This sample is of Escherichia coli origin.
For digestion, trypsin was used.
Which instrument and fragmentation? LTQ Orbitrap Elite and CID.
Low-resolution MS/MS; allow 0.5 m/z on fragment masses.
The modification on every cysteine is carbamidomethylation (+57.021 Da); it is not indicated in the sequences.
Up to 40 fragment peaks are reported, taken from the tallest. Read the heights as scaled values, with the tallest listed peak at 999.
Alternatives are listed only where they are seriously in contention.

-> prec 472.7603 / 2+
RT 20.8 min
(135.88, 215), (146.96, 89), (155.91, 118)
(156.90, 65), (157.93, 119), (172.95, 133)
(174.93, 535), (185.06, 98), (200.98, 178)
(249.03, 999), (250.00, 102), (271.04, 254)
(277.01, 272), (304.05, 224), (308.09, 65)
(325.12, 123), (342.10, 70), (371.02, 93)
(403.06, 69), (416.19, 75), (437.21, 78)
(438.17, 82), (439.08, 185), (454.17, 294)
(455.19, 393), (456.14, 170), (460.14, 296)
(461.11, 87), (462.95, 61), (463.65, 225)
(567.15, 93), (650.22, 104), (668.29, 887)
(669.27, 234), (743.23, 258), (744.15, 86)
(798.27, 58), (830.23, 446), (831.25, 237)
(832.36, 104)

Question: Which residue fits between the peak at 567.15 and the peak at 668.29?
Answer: The two peaks differ by 101.14; this matches threonine (T), residue mass 101.05.

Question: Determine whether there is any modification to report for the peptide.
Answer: No, nothing to report.

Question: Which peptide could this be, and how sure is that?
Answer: LYTKYEK
Conf.: 0.99
Alternatives: n/a

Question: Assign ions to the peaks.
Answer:
- 135.88: Imm-Y
- 146.96: y1
- 249.03: a2
- 277.01: b2
- 416.19: y6^2+
- 439.08: y3
- 463.65: p-H2O^2+
- 567.15: y4
- 650.22: y5-H2O
- 668.29: y5
- 669.27: b5
- 798.27: b6